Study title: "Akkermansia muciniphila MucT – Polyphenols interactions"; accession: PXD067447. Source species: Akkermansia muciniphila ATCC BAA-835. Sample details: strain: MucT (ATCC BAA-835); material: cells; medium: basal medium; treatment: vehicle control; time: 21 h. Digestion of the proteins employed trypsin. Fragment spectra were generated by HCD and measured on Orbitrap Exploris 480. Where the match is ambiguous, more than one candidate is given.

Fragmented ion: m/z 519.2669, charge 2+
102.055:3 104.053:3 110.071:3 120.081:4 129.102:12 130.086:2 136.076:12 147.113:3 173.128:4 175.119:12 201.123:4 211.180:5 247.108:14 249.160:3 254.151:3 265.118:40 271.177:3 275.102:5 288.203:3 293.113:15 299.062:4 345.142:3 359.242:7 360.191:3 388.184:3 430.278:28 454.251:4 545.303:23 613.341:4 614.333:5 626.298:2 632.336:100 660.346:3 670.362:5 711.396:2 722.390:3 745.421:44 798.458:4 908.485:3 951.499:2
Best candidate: EYISDAALR
Estimated confidence: 0.99
Molecular formula: C45H72N12O16
Theoretical neutral mass: 1036.5189 Da
Precursor error: +0.3 ppm
Intensity explained: 76%
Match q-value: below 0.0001
Organism: Akkermansia muciniphila
Order not shown by the fragments: none
What each peak is: y1 175.12; y2 288.20; y3 359.24; y4 430.28; y5 545.30; y6 632.34; y7 745.42; y8 908.49; b2 293.11; y2-NH3 271.18; b2-H2O 275.10; b3-H2O 388.18; a1 102.06; a2 265.12; int IS-CO 173.13; int IS 201.12; int SDAA 345.14; imm Y 136.08